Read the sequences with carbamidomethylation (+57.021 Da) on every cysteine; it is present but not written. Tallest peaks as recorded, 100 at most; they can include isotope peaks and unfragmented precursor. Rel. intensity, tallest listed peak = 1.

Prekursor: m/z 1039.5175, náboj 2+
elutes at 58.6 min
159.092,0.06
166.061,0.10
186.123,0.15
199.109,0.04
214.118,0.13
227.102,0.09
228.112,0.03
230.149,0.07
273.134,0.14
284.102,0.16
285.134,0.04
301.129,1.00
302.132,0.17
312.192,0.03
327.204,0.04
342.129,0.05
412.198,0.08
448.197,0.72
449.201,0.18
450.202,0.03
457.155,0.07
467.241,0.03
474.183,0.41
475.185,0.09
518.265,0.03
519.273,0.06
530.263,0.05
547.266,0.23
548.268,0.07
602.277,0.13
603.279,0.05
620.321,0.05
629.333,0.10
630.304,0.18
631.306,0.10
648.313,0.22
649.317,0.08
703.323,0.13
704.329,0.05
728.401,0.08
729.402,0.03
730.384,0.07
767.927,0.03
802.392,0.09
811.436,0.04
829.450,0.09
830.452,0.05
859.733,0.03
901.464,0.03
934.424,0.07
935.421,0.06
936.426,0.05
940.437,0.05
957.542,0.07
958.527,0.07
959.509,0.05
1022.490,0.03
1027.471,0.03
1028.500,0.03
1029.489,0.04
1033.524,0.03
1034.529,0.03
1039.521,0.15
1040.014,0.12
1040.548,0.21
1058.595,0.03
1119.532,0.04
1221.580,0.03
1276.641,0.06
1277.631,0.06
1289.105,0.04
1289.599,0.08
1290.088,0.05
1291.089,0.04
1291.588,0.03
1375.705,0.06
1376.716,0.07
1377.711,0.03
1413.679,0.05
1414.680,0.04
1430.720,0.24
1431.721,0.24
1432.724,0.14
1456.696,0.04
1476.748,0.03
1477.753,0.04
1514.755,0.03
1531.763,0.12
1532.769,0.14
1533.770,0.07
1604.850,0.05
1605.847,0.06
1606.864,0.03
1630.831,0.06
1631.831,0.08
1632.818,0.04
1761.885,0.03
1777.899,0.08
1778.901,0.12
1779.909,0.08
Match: YHFVTPLTSMVVTKPEDN
Confidence: 0.99
PTMs: none
Calculated mass: 2077.0190 Da
Precursor mass error: +0.7 ppm
Explained intensity: 74%
Bond coverage: 10 of 17
Source protein: Inter-alpha-trypsin inhibitor heavy chain H3 (ITIH3, Q06033)
Residues: 592-609
Organism: Homo sapiens
Measured neutral mass: 2077.020 Da
Order not fixed by the main ion series: Y1-H2, P6-T8, S9-M10, P15-N18
Matched peaks:
* 199.109 = internal-TP
* 227.102 = internal-PE
* 230.149 = internal-TK
* 273.134 = a2
* 285.134 = internal-HF
* 301.129 = b2
* 302.132 = b2 iso1
* 312.192 = internal-TPL
* 327.204 = internal-TKP
* 342.129 = internal-PED
* 448.197 = b3
* 449.201 = b3 iso1
* 450.202 = b3 iso2
* 457.155 = y4-NH3
* 474.183 = y4
* 475.185 = y4 iso1
* 519.273 = a4
* 530.263 = internal-PLTSM
* 547.266 = b4
* 548.268 = b4 iso1
* 602.277 = y5
* 603.279 = y5 iso1
* 620.321 = a5
* 629.333 = internal-PLTSMV
* 630.304 = b5-H2O
* 631.306 = b5-H2O iso1
* 648.313 = b5
* 649.317 = b5 iso1
* 703.323 = y6
* 704.329 = y6 iso1
* 802.392 = y7
* 901.464 = y8
* 1039.521 = parent²⁺
* 1040.014 = parent²⁺ iso1
* 1119.532 = y10
* 1276.641 = b11
* 1375.705 = b12
* 1376.716 = b12 iso1
* 1377.711 = b12 iso2
* 1413.679 = y13-NH3
* 1414.680 = y13-NH3 iso1
* 1430.720 = y13
* 1431.721 = y13 iso1
* 1432.724 = y13 iso2
* 1476.748 = b13
* 1477.753 = b13 iso1
* 1531.763 = y14
* 1532.769 = y14 iso1
* 1533.770 = y14 iso2
* 1604.850 = b14
* 1605.847 = b14 iso1
* 1606.864 = b14 iso2
* 1630.831 = y15
* 1631.831 = y15 iso1
* 1777.899 = y16
* 1778.901 = y16 iso1
* 1779.909 = y16 iso2

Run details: Material from Homo sapiens was analysed. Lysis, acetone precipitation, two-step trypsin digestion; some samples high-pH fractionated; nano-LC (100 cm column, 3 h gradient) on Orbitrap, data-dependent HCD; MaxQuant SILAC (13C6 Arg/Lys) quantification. The sample: strain: HCA2-hTert; material: primary fibroblasts; genotype: ATG5 knockout; treatment: heavy SILAC labeling (13C6 Arg, 13C6 Lys); time: 4 days of labeling; medium: SILAC MEM with 15% dialyzed FBS; setting: confluent quiescent culture; fraction: 6. Fragmented by HCD.